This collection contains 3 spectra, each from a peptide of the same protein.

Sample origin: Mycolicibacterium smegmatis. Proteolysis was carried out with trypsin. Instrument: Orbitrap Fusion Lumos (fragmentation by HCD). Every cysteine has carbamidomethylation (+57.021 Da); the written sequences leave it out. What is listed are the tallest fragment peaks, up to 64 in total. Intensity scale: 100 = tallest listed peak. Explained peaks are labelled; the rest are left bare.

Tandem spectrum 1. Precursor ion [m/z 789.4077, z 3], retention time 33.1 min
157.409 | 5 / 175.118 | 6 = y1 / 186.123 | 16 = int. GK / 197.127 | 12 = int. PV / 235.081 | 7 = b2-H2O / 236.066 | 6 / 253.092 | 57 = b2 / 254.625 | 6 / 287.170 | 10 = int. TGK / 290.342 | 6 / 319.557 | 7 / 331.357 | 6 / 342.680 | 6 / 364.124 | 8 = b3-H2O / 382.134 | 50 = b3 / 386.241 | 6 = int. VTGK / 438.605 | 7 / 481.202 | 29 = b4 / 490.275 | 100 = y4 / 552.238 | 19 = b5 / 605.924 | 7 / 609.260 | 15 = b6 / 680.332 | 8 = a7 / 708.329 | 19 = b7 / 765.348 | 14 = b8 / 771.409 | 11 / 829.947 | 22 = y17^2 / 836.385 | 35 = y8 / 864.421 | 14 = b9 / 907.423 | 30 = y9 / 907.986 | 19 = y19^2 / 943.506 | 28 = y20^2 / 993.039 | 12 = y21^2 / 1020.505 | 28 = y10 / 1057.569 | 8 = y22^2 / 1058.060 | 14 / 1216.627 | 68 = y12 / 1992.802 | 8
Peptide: DHEVAGVGVTGKPVIAGSSDPAFR
Posterior probability: 99%

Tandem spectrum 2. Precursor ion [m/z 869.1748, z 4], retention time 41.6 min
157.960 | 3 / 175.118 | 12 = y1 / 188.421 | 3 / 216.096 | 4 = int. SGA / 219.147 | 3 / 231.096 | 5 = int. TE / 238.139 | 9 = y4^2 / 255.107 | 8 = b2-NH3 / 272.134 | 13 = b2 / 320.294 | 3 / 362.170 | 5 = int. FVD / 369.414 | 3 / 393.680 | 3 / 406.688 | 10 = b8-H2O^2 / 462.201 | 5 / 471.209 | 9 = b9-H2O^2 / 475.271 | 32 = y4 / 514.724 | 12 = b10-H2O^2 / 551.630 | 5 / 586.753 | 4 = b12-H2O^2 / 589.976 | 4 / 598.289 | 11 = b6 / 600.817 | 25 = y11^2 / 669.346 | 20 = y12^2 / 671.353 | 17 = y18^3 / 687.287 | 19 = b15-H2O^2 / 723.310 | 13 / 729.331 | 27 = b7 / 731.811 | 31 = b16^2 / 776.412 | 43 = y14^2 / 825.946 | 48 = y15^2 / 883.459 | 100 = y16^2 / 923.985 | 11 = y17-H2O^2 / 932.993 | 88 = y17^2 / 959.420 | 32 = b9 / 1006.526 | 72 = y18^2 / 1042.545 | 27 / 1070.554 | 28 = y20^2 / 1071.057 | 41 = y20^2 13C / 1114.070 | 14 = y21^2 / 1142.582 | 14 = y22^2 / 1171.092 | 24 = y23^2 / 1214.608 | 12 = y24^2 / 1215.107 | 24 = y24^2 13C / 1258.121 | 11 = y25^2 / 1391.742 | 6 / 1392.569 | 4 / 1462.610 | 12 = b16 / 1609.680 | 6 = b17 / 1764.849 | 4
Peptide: DRPAGTMTESSGGSGAFVDVTLHPEVTLADGSRR
Posterior probability: 99%

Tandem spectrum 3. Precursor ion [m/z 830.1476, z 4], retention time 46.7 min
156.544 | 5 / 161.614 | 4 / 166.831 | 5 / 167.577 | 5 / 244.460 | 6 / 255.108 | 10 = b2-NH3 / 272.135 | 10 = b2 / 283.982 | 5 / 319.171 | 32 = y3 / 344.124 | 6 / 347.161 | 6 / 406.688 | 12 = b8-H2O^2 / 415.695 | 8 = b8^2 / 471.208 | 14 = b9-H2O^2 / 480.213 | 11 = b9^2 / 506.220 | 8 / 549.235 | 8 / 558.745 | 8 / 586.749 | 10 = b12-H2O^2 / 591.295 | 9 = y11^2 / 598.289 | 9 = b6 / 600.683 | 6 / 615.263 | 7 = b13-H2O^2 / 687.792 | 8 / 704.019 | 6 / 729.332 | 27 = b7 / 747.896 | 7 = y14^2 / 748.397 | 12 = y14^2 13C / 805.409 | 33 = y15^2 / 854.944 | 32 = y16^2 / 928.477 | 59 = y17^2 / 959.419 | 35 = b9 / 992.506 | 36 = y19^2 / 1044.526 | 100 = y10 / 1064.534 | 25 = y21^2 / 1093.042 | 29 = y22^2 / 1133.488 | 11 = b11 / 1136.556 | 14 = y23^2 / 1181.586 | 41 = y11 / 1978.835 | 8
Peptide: DRPAGTMTESSGGSGAFVDVTLHPEVTLADGSR
Posterior probability: 99%

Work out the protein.
OsmC-like protein (MSMEG_0552, A0QPX5).

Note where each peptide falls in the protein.
DHEVAGVGVTGKPVIAGSSDPAFR (35-58), DRPAGTMTESSGGSGAFVDVTLHPEVTLADGSR (98-130), DRPAGTMTESSGGSGAFVDVTLHPEVTLADGSRR (98-131).

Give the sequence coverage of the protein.
The protein has 164 residues and they cover 58 of them (35%).